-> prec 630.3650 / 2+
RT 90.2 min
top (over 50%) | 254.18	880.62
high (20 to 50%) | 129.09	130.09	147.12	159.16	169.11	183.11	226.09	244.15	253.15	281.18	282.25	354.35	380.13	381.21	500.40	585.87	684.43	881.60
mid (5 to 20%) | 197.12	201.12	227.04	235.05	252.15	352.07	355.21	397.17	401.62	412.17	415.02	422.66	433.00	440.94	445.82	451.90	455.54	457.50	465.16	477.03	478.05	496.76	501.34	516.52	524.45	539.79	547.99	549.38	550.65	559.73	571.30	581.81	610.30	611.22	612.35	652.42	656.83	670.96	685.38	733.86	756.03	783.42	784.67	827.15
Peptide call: S(ph)LVPVLAPQKK
Reliability: 99%
Could also be: -
PTMs: phosphorylation on S1 | Monoisotopic mass: 1258.7050 Da | Mass error: +8.3 ppm | Bonds covered: 7 of 10 | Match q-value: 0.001 | Measured neutral mass: 1258.715 Da | Residues whose order the peaks leave open: S1-L2, P8-K10
Ion assignments: 129.09 is y1-H2O, 147.12 is y1, 183.11 is b2-H3PO4, 253.15 is a2, 281.18 is b2, 282.25 is b3-H3PO4, 380.13 is b3, 440.94 is y8++, 500.40 is y4, 571.30 is y5, 684.43 is y6, 685.38 is y6 13C, 783.42 is y7, 880.62 is y8, 881.60 is y8 13C

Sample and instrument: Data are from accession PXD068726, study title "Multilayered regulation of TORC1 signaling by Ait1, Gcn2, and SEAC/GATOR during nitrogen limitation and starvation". The specimen is from Saccharomyces cerevisiae. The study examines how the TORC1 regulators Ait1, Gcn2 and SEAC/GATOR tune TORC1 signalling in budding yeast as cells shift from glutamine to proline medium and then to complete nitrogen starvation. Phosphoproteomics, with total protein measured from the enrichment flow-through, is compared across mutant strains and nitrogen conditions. For digestion, trypsin was used. The instrument was Orbitrap Fusion Lumos. Fragments were measured at unit resolution, so match them within 0.5 m/z.